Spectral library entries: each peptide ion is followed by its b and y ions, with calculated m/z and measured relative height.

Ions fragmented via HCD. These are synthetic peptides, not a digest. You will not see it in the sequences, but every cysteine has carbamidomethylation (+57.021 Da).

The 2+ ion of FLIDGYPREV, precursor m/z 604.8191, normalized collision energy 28
261.160 (62.0) <b2> / 374.244 (3.0) <b3> / 474.743 (2.0) <y8^2> / 489.271 (4.0) <b4> / 500.283 (32.0) <y4>
663.346 (7.0) <y5> / 720.367 (60.0) <y6> / 835.394 (95.0) <y7> / 948.479 (100.0) <y8> / 1061.563 (7.0) <y9>

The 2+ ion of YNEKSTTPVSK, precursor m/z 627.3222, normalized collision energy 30
147.113 (24.0) <y1> / 234.145 (84.0) <y2> / 278.114 (53.0) <b2> / 333.213 (4.0) <y3> / 407.156 (32.0) <b3>
424.248 (7.0) <y8^2> / 430.266 (67.0) <y4> / 461.219 (6.0) <b8^2> / 488.769 (15.0) <y9^2> / 510.753 (2.0) <b9^2>
531.314 (13.0) <y5> / 535.251 (6.0) <b4> / 545.791 (63.0) <y10^2> / 554.269 (2.0) <b10^2> / 622.283 (7.0) <b5>
632.361 (22.0) <y6> / 719.393 (100.0) <y7> / 723.331 (4.0) <b6> / 824.378 (28.0) <b7> / 847.488 (52.0) <y8>
921.431 (1.0) <b8> / 976.531 (47.0) <y9> / 1020.500 (18.0) <b9> / 1090.574 (6.0) <y10> / 1107.532 (7.0) <b10>

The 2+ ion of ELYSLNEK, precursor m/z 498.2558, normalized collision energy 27
147.113 (7.0) <y1> / 243.134 (13.0) <b2> / 276.155 (6.0) <y2> / 377.193 (31.0) <y6^2> / 390.198 (25.0) <y3>
433.735 (1.0) <y7^2> / 503.282 (34.0) <y4> / 590.314 (100.0) <y5> / 753.378 (81.0) <y6> / 866.462 (4.0) <y7>

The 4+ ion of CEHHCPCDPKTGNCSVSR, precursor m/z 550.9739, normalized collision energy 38
175.119 (30.0) <y1> / 262.151 (32.0) <y2> / 282.603 (7.0) <b4^2> / 290.081 (3.0) <b2> / 361.219 (36.0) <y3>
362.618 (13.0) <b5^2> / 427.139 (29.0) <b3> / 440.701 (13.0) <y8^2> / 448.251 (58.0) <y4> / 491.160 (3.0) <b7^2>
504.748 (14.0) <y9^2> / 548.673 (27.0) <b8^2> / 553.275 (48.0) <y10^2> / 564.198 (31.0) <b4> / 597.200 (7.0) <b9^2>
608.282 (38.0) <y5> / 690.803 (8.0) <y12^2> / 722.325 (11.0) <y6> / 724.229 (28.0) <b5> / 739.330 (8.0) <y13^2>
779.346 (37.0) <y7> / 797.303 (3.0) <b13^2> / 880.394 (100.0) <y8> / 1008.489 (10.0) <y9> / 1096.339 (15.0) <b8>
1105.542 (22.0) <y10>